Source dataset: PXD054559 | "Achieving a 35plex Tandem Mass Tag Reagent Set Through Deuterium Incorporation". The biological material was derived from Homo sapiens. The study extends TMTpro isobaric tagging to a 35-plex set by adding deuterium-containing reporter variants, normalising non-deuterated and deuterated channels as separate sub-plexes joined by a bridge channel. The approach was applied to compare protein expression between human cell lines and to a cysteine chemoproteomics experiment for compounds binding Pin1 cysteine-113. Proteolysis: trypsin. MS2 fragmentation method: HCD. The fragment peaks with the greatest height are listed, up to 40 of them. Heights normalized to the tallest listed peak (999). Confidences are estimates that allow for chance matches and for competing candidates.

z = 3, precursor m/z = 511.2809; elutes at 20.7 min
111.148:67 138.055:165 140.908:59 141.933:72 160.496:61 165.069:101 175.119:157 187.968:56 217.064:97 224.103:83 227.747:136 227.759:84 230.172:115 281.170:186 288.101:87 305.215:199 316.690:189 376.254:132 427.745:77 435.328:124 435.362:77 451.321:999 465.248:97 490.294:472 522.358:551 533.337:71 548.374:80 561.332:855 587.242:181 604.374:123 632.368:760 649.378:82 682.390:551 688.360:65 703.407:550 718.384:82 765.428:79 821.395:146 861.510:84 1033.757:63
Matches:
  [+304.2071]-ANAAAM[+15.9949]C[+57.0215]AK[+304.2071] 0.99
Modifications: a TMTpro tag on the N-terminus, oxidation on M6, carbamidomethylation on C7 and a TMTpro tag on K9; Formula: C51[13C]14H112N14[15N]4O19S2; Calculated monoisotopic mass: 1530.8144 Da; Mass error: +4.2 ppm; Matched intensity: 65%; Bonds covered: 8 of 8; From protein: Protein SON (SON, P18583); Species: Homo sapiens; Observed mass: 1530.821 Da
Assigned peaks:
111.148 67 unknown
138.055 165 unknown
140.908 59 unknown
141.933 72 unknown
160.496 61 unknown
165.069 101 unknown
175.119 157 unknown
187.968 56 unknown
217.064 97 unknown
224.103 83 unknown
227.747 136 unknown
227.759 84 unknown
230.172 115 unknown
281.170 186 unknown
288.101 87 unknown
305.215 199 tag ion
316.690 189 unknown
376.254 132 b1
427.745 77 unknown
435.328 124 unknown
435.362 77 unknown
451.321 999 y1
465.248 97 unknown
490.294 472 b2
522.358 551 y2
533.337 71 a3
548.374 80 unknown
561.332 855 b3
587.242 181 unknown
604.374 123 a4
632.368 760 b4
649.378 82 unknown
682.390 551 y3
688.360 65 unknown
703.407 550 b5
718.384 82 unknown
765.428 79 y4-CH4SO
821.395 146 unknown
861.510 84 unknown
1033.757 63 unknown